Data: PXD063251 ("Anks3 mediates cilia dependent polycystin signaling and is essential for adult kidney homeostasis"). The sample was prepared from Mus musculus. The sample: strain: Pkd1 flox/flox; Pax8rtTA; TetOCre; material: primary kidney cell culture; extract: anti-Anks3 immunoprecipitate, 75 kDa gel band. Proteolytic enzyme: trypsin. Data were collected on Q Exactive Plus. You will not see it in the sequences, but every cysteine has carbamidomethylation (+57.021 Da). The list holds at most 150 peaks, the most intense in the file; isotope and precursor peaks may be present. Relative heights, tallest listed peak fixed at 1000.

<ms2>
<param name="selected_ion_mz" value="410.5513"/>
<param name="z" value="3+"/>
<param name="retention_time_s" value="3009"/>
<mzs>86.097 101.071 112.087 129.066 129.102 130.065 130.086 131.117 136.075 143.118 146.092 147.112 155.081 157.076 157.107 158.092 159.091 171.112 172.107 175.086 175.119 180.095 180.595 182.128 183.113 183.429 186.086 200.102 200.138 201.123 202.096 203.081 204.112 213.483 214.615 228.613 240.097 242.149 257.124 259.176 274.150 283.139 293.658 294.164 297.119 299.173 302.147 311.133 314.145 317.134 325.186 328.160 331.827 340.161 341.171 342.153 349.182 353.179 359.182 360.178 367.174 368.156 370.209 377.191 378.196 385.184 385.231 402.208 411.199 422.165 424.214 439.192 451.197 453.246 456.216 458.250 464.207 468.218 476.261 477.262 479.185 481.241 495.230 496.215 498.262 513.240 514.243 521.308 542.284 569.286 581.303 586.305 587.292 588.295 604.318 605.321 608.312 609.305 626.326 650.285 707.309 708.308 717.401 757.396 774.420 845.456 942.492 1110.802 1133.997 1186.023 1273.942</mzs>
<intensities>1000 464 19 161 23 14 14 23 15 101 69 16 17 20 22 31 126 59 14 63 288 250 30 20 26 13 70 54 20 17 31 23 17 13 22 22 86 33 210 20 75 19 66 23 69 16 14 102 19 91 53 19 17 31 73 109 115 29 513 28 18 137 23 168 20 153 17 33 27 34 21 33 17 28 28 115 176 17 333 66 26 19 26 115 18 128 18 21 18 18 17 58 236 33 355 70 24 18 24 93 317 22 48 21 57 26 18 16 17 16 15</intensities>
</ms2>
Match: AGQQAGLQVW[+15.9949]R
Estimated confidence: very likely, 90%
Chemical formula: C53H84N18O16
Calculated monoisotopic mass: 1228.6313 Da
Precursor mass error: +0.7 ppm
Explained intensity: 68%
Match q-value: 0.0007
Protein: Scinderin (Scin, Q60604)
Location: 13-23
Organism: Mus musculus
Order not shown by the fragments: A1-G2
Matched peaks: {"175.119": "y1", "377.191": "y2", "476.261": "y3", "604.318": "y4", "717.401": "y5", "774.420": "y6", "845.456": "y7", "129.066": "b2", "257.124": "b3", "385.184": "b4", "456.216": "b5", "513.240": "b6", "626.326": "b7", "157.107": "y1-H2O", "158.092": "y1-NH3", "359.182": "y2-H2O", "458.250": "y3-H2O", "586.305": "y4-H2O", "587.292": "y4-NH3", "757.396": "y6-NH3", "240.097": "b3-NH3", "367.174": "b4-H2O", "368.156": "b4-NH3", "439.192": "b5-NH3", "495.230": "b6-H2O", "496.215": "b6-NH3", "608.312": "b7-H2O", "609.305": "b7-NH3", "101.071": "a2", "143.118": "internal GL-CO", "171.112": "internal GL", "172.107": "internal QA-CO", "186.086": "internal GQ", "200.102": "internal QA", "242.149": "internal LQ", "299.173": "internal GLQ", "302.147": "internal VW[+15.9949]", "314.145": "internal GQQ", "328.160": "internal QQA", "370.209": "internal QAGL", "86.097": "L/I immonium", "112.087": "R-NH3 immonium", "159.091": "W immonium", "378.196": "y2 iso1", "477.262": "y3 iso1", "514.243": "b6 iso1", "588.295": "y4-NH3 iso1", "605.321": "y4 iso1"}